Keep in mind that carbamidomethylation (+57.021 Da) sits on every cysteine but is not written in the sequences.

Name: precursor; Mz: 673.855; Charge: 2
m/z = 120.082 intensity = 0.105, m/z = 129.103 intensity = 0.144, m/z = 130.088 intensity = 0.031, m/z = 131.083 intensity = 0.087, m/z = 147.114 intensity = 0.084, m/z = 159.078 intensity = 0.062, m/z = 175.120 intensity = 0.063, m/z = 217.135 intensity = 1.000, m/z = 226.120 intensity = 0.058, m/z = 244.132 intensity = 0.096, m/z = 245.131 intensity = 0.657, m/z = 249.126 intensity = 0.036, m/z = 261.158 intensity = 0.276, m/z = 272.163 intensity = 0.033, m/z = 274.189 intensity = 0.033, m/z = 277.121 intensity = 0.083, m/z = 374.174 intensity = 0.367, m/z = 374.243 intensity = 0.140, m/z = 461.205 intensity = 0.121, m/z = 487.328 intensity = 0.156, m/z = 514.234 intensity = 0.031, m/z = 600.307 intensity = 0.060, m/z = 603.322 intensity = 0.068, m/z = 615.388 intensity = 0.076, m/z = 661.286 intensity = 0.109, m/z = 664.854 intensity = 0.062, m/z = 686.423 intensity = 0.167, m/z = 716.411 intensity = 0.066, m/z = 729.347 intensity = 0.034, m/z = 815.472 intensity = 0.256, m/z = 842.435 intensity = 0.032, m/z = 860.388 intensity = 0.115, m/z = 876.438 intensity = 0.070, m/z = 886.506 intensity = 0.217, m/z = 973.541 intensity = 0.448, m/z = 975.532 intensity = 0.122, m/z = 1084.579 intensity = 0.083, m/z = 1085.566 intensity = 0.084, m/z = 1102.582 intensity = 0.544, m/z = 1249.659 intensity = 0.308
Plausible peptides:
  PFESAEAQLLNK [0.99]
Modified residues: none; Molecular formula: C60H95N15O20; Calculated monoisotopic mass: 1345.6878 Da; Share of listed intensity explained: 90%; Precursor neutral mass: 1345.695 Da; Residues the ladder does not order: none
Assignments:
m/z = 120.082 intensity = 0.105 annotation = F immonium, m/z = 129.103 intensity = 0.144 annotation = y1-H2O, m/z = 130.088 intensity = 0.031 annotation = y1-NH3, m/z = 131.083 intensity = 0.087 annotation = internal SA-CO, m/z = 147.114 intensity = 0.084 annotation = y1, m/z = 159.078 intensity = 0.062 annotation = internal SA, m/z = 175.120 intensity = 0.063 annotation = unassigned, m/z = 217.135 intensity = 1.000 annotation = a2, m/z = 226.120 intensity = 0.058 annotation = unassigned, m/z = 244.132 intensity = 0.096 annotation = y2-NH3, m/z = 245.131 intensity = 0.657 annotation = b2, m/z = 249.126 intensity = 0.036 annotation = internal FE-CO, m/z = 261.158 intensity = 0.276 annotation = y2, m/z = 272.163 intensity = 0.033 annotation = unassigned, m/z = 274.189 intensity = 0.033 annotation = unassigned, m/z = 277.121 intensity = 0.083 annotation = internal FE, m/z = 374.174 intensity = 0.367 annotation = b3, m/z = 374.243 intensity = 0.140 annotation = y3, m/z = 461.205 intensity = 0.121 annotation = b4, m/z = 487.328 intensity = 0.156 annotation = y4, m/z = 514.234 intensity = 0.031 annotation = b5-H2O, m/z = 600.307 intensity = 0.060 annotation = unassigned, m/z = 603.322 intensity = 0.068 annotation = unassigned, m/z = 615.388 intensity = 0.076 annotation = y5, m/z = 661.286 intensity = 0.109 annotation = b6, m/z = 664.854 intensity = 0.062 annotation = precursor-H2O^2, m/z = 686.423 intensity = 0.167 annotation = y6, m/z = 716.411 intensity = 0.066 annotation = unassigned, m/z = 729.347 intensity = 0.034 annotation = unassigned, m/z = 815.472 intensity = 0.256 annotation = y7, m/z = 842.435 intensity = 0.032 annotation = unassigned, m/z = 860.388 intensity = 0.115 annotation = b8, m/z = 876.438 intensity = 0.070 annotation = unassigned, m/z = 886.506 intensity = 0.217 annotation = y8, m/z = 973.541 intensity = 0.448 annotation = y9, m/z = 975.532 intensity = 0.122 annotation = unassigned, m/z = 1084.579 intensity = 0.083 annotation = y10-H2O, m/z = 1085.566 intensity = 0.084 annotation = y10-NH3, m/z = 1102.582 intensity = 0.544 annotation = y10, m/z = 1249.659 intensity = 0.308 annotation = y11

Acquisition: The sample derives from Homo sapiens. MS2 fragmentation method: HCD.